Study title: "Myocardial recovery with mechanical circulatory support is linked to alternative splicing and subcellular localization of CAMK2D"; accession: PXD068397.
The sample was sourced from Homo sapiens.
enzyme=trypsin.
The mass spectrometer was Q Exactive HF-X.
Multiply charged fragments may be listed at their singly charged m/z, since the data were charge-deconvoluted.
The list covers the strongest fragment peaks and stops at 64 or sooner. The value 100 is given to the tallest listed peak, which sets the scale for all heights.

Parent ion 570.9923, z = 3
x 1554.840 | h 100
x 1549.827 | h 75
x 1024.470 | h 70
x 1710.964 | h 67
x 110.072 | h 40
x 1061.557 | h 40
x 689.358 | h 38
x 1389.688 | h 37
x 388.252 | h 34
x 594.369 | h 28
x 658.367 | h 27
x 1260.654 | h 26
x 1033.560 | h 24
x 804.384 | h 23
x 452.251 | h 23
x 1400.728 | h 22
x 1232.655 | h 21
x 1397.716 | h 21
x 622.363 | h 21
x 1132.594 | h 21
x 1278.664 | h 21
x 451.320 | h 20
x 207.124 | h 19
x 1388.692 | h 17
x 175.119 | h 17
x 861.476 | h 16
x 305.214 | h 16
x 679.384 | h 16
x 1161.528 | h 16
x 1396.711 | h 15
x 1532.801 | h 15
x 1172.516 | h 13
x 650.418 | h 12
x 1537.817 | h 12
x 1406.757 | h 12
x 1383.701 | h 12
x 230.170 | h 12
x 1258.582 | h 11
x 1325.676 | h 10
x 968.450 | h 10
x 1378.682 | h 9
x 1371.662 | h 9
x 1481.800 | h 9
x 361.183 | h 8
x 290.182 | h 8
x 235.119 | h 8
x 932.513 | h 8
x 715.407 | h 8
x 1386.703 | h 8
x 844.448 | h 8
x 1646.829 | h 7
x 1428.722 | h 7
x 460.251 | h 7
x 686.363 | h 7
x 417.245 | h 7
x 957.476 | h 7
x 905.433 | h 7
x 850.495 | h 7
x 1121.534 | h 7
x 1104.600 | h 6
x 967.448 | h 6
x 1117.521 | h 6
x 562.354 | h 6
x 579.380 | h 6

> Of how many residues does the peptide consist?
10 amino acid residues.

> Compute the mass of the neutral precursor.
In daltons, 1709.955, from (m/z − 1.00728) × 3.

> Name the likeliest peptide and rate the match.
(tmtpro)-ARAEEAEAQK(tmtpro), 99%

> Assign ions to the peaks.
m/z 305.214: tag ion
m/z 451.320: y1
m/z 562.354: y2-NH3
m/z 579.380: y2
m/z 650.418: y3
m/z 715.407: b4-NH3
m/z 844.448: b5-NH3
m/z 850.495: y5
m/z 861.476: b5
m/z 932.513: b6
m/z 1033.560: a7
m/z 1061.557: b7
m/z 1104.600: a8
m/z 1132.594: b8
m/z 1232.655: a9
m/z 1260.654: b9
m/z 1710.964: precursor